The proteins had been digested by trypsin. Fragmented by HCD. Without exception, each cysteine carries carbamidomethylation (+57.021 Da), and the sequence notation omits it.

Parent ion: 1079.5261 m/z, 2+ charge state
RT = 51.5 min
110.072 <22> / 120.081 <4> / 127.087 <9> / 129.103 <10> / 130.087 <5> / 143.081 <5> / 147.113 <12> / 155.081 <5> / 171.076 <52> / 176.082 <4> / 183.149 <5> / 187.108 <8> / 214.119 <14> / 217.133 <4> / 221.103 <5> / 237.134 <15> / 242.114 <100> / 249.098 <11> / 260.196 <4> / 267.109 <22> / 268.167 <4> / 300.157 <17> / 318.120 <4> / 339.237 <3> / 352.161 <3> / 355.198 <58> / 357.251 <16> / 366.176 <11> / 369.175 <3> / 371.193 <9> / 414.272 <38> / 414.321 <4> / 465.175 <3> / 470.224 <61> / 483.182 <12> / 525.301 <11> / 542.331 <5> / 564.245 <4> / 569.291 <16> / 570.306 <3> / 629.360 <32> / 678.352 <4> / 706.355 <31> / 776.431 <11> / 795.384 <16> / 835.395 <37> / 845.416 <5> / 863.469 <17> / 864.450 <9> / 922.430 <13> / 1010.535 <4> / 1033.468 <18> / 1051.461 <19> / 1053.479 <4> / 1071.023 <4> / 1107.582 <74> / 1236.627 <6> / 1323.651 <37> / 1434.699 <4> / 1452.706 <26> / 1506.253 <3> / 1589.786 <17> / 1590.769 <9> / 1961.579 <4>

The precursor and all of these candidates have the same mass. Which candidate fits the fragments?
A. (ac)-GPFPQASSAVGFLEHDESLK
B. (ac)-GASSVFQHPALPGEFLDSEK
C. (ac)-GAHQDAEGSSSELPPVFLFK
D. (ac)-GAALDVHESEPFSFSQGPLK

Choice D ((ac)-GAALDVHESEPFSFSQGPLK).

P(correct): 0.99
Peaks accounted for: 242.114: b3, 1107.582: y10, 470.224: b5, 355.198: b4, 171.076: b2, 414.272: y4, 1323.651: y12, 835.395: b8, 629.360: y6, 706.355: b7, 1452.706: y13, 267.109: internal HE, 110.072: H immonium, 1051.461: b10, 1033.468: b10-H2O, 300.157: internal ALD, 863.469: y8, 357.251: y3, 795.384: y14 2+, 569.291: b6, 237.134: internal VH, 214.119: a3, 922.430: b9, 147.113: y1, 483.182: internal HESE, 366.176: internal VHE, 525.301: y5-NH3, 249.098: internal HE-H2O, 776.431: y7, 129.103: y1-H2O, 127.087: internal GP-CO, 371.193: internal AALD, 1236.627: y11, 155.081: internal GP, 130.087: y1-NH3, 542.331: y5, 143.081: a2, 120.081: F immonium, 678.352: a7, 1010.535: y9, 1071.023: prec-NH3 2+, 1434.699: y13-H2O, 260.196: y2, 268.167: internal GPL, 352.161: internal DVH, 339.237: y3-H2O